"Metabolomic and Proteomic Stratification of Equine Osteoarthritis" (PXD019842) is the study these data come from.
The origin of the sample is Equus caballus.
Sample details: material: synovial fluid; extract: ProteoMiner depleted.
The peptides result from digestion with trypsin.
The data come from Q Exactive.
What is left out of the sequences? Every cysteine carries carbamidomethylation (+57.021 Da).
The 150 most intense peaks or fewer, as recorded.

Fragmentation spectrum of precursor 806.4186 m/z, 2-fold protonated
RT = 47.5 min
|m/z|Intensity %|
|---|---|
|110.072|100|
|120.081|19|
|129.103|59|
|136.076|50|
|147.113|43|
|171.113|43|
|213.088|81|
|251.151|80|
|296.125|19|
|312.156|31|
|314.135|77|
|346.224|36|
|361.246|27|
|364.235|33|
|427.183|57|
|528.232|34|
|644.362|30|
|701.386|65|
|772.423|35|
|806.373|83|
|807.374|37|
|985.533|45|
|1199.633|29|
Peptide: TPDVDVNVAGPDATLK 99%
Mods: none
Chemical formula: C69H114N18O26
Backbone bonds with an ion: 9 of 15
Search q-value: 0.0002
Protein match: AHNAK nucleoprotein (AHNAK, A0A3Q2HJF2)
Species: Equus caballus
Stretches of unproven order: T1-D3, N7-V8, P11-A13, T14-L15
Ion assignments:
| m/z | ion |
|---|---|
| 147.113 | y1 +K |
| 361.246 | y3 +TL |
| 644.362 | y6 +PDA |
| 701.386 | y7 +G |
| 772.423 | y8 +A |
| 985.533 | y10 +NV |
| 1199.633 | y12 +DV |
| 314.135 | b3 +TPD |
| 528.232 | b5 +VD |
| 129.103 | y1-H2O |
| 296.125 | b3-H2O |
| 171.113 | a2 |
| 213.088 | int(PD) |
| 312.156 | int(PDV) |
| 427.183 | int(PDVD) |